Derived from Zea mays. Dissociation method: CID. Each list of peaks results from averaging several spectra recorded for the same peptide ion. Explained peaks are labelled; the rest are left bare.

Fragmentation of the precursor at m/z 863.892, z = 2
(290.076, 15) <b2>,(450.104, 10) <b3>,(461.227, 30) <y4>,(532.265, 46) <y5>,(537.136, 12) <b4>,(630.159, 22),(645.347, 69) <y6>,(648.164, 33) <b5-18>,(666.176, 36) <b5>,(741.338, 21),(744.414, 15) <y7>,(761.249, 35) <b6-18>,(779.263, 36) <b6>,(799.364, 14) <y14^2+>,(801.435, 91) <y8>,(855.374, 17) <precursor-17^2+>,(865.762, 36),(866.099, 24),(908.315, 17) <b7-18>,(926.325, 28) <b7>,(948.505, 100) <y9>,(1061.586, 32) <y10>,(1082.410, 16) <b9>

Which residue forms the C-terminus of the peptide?
K = lysine.

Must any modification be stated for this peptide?
Yes, report carbamidomethylation on C2 and carbamidomethylation on C3.

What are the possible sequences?
#1 EC[+57.0215]C[+57.0215]SEIFGVIAGEQK	0.99

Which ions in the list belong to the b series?
b2, b3, b4, b5, b6, b7 and b9.

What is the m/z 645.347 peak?
Assignment for m/z 645.347: y6, i.e. the last 6 residues (IAGEQK), charge 1+.

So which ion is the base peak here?
The ion observed at m/z 948.505 is y9. It represents the last 9 residues (FGVIAGEQK), charge 1+.

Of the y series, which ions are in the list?
y4, y5, y6, y7, y8, y9, y10 and y14.